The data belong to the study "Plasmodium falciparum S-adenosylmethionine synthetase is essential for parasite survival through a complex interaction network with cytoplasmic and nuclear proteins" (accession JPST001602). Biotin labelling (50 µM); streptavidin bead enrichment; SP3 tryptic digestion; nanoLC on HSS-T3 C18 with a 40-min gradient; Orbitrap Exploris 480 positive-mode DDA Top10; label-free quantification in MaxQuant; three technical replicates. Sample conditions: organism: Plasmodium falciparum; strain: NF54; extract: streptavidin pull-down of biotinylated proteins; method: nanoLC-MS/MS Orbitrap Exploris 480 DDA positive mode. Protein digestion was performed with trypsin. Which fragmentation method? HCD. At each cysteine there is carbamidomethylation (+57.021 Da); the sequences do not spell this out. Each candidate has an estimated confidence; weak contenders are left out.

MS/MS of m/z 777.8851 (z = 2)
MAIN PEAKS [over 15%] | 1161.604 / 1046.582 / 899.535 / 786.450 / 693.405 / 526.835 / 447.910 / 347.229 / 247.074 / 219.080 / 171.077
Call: DMFDFLYLYSIK
Confidence in the match: very high
Molecular formula: C76H107N13O20S; Share of listed intensity explained: 72%; Cleavages seen: 6 of 11; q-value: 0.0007; Measured neutral mass: 1553.756 Da; Order not fixed by the main ion series: D1-M2, Y7-Y9, S10-K12
Interpreted peaks:
a2	219.080
y7	899.535
b2	247.074
y6	786.450
y3	347.229
y8	1046.582
y9	1161.604